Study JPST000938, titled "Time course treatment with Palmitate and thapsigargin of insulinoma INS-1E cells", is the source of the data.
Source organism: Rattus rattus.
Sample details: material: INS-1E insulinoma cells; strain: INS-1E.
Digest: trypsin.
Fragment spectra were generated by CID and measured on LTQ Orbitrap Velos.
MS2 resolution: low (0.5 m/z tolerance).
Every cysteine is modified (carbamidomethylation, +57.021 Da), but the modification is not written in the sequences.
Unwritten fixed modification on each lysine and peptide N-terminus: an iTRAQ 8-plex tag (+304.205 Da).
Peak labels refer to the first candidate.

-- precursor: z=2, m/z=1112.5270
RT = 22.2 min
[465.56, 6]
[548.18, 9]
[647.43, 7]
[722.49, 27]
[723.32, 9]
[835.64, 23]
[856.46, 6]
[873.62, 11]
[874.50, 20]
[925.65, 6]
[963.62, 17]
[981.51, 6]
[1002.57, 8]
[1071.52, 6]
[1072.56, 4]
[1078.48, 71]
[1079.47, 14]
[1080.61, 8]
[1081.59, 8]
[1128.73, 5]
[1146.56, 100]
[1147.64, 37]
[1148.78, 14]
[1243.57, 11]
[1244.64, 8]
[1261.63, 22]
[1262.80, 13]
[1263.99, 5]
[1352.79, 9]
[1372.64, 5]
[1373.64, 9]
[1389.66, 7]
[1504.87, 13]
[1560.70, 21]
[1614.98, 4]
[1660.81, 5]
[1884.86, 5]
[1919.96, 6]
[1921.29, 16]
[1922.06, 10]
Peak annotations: 548.18 [y5] | 647.43 [y6 +V] | 873.62 [y8 +PE] | 1002.57 [y9 +E] | 1146.56 [y11 +GS] | 1261.63 [y12 +N[Deamidated]] | 1389.66 [y13 +Q] | 465.56 [b1 +C] | 722.49 [b3 +QE] | 835.64 [b4 +I] | 963.62 [b5 +Q] | 1078.48 [b6 +N[Deamidated]] | 856.46 [y8-17] | 1071.52 [y10-18] | 1128.73 [y11-18] | 1243.57 [y12-18] | 1372.64 [y13-17] | 1614.98 [y15-17] | 1560.70 [b11-17] | 723.32 [b3 iso1] | 1079.47 [b6 iso1] | 1147.64 [y11 iso1] | 1262.80 [y12 iso1]
Candidate sequences:
1. CQEIQN[Deamidated]GSEPEVSASQR, high
Molecular formula: C82[13C]7H146N27[15N]O36S
Precursor error: +0.6 ppm
Matched intensity: 74%
Bonds covered: 9 of 16
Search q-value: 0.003
Precursor neutral mass: 2223.039 Da